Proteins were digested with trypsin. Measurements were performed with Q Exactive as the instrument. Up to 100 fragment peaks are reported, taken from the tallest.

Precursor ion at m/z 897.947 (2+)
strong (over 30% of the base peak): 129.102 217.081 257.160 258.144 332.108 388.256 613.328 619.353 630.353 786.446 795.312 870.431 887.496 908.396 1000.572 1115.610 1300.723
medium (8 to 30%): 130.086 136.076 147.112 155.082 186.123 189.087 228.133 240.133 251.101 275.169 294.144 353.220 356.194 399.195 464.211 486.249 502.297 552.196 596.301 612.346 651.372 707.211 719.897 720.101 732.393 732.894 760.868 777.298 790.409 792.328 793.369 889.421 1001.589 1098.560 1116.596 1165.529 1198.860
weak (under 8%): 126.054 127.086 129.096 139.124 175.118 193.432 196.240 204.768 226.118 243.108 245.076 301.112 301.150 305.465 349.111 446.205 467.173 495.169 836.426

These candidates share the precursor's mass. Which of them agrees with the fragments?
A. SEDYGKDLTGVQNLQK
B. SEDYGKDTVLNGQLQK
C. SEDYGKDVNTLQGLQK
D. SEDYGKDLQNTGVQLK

A, i.e. SEDYGKDLTGVQNLQK. The number of matched b and y ions is 19 for A, 13 for B, 13 for C and 13 for D.

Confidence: 99%
Peak labels: 147.112 -> y1, 275.169 -> y2, 388.256 -> y3, 502.297 -> y4, 630.353 -> y5, 786.446 -> y7, 887.496 -> y8, 1000.572 -> y9, 1115.610 -> y10, 1300.723 -> y12, 732.393 -> y13++, 217.081 -> b2, 332.108 -> b3, 495.169 -> b4, 552.196 -> b5, 795.312 -> b7, 908.396 -> b8, 1165.529 -> b11, 760.868 -> b14++, 129.102 -> y1-H2O, 130.086 -> y1-NH3, 257.160 -> y2-H2O, 258.144 -> y2-NH3, 613.328 -> y5-NH3, 1098.560 -> y10-NH3, 777.298 -> b7-H2O, 189.087 -> a2, 467.173 -> a4, 889.421 -> precursor-NH3++, 186.123 -> GK internal, 228.133 -> VQ internal, 243.108 -> QN internal, 245.076 -> ED internal, 301.150 -> GKD internal, 356.194 -> QNL internal, 399.195 -> GVQN internal, 464.211 -> DYGK internal, 136.076 -> imm Y